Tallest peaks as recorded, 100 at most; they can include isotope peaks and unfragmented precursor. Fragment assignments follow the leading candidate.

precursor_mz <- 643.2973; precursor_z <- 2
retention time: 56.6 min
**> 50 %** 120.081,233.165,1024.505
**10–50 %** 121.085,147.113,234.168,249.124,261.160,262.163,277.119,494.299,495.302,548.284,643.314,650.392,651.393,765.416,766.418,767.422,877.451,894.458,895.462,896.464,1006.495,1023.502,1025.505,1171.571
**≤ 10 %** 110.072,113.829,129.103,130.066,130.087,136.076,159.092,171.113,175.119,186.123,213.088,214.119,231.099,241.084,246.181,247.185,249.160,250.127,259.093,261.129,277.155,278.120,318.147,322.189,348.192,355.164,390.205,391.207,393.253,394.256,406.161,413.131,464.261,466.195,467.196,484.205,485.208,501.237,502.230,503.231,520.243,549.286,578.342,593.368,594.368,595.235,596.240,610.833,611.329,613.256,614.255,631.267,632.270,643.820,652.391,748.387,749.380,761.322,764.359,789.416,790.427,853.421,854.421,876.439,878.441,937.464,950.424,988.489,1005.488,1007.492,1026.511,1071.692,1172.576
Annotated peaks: immonium F (120.081), immonium F M+1 (121.085), immonium W (159.092), y1 (175.119), b3-18 (318.147), y2 (322.189), y4 (548.284), y4 M+1 (549.286), y6 (764.359)
Proposed peptides:
- FSTWTDPEFR, 99%
Theoretical neutral mass: 1284.5775 Da | Precursor mass error: +2.0 ppm | Explained intensity: 14% | Bond coverage: 4 of 9 | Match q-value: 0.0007 | Taxon: Danio rerio | Neutral mass: 1284.580 Da | Residues whose order the peaks leave open: F1-W4, T5-D6, P7-E8

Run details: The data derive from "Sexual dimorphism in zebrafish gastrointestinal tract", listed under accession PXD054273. Source organism: Danio rerio. Experimental condition: material: gastrointestinal tract. The enzyme used for digestion was trypsin. Acquisition: HCD on Q Exactive HF.